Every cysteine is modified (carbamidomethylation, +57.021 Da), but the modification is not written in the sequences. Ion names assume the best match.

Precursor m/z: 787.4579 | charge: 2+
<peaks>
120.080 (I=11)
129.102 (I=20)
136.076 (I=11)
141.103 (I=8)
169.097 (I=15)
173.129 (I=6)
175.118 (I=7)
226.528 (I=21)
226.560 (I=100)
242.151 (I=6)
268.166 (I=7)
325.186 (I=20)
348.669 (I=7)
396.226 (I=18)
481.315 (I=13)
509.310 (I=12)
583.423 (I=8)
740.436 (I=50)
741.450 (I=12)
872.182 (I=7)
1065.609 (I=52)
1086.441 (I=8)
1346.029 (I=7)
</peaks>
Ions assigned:
mz,ion
175.118,y(1) +R
740.436,y(7)
1065.609,y(10) +PLD
169.097,b(2) +AP
268.166,b(3) +V
325.186,b(4) +G
396.226,b(5) +A
509.310,b(6) +L
141.103,a(2)
481.315,a(6)
242.151,GAL internal
Ranked matches:
#1 APVGALPLDPVGLAQR: 90%
Calculated mass: 1572.8988 Da
Explained intensity: 49%
Bond coverage: 7 of 15
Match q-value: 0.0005
Protein match: Tyrosine specific protein phosphatases domain-containing protein (FOMPIDRAFT_1111607, S8EMC1)
Location: 99-114

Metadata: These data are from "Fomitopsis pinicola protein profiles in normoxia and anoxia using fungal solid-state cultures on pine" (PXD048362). Sample species: Fomitopsis pinicola. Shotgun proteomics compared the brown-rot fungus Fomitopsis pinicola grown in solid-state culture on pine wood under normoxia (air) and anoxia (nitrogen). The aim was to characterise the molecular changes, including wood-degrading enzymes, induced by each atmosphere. The protease used was trypsin. Instrument for these spectra: Orbitrap Exploris 480.